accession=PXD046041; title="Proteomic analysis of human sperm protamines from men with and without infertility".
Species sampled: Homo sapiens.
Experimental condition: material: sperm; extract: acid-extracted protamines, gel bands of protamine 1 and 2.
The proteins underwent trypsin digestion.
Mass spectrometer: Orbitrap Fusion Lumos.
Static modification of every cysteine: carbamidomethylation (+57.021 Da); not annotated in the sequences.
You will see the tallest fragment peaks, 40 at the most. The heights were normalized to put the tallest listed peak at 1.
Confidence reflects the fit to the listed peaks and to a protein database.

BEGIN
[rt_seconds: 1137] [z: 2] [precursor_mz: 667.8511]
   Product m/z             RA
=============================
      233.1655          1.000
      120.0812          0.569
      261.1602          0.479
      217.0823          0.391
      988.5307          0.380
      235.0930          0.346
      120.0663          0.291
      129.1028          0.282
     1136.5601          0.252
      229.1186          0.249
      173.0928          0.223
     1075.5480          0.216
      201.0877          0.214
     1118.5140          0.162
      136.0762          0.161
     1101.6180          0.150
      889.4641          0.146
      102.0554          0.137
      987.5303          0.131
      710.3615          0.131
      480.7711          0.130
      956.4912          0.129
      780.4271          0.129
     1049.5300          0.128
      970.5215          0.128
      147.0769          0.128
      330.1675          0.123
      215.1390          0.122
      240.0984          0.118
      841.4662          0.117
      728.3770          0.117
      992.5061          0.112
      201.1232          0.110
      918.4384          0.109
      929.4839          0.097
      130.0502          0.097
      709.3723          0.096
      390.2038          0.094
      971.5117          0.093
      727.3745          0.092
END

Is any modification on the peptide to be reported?
No, nothing to report.

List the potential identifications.
  FLEQQNKVLDT [0.99]

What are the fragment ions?
102.0554: y(1)-H2O, 120.0663: y(1), 120.0812: Imm-F, 201.1232: int. LD-CO, 217.0823: y(2)-H2O, 229.1186: int. LD, 233.1655: a(2), 235.0930: y(2), 261.1602: b(2), 330.1675: y(3)-H2O, 390.2038: b(3), 987.5303: b(8)

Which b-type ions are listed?
b2, b3 and b8.

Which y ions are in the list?
y1 and y2.

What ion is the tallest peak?
The ion observed at m/z 233.1655 is a(2). It represents the first 2 residues (FL), charge 1+, minus CO.

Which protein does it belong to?
Keratin, type II cytoskeletal 5 (KRT5, P13647), residues 188 to 198 (shared; other genes: 2).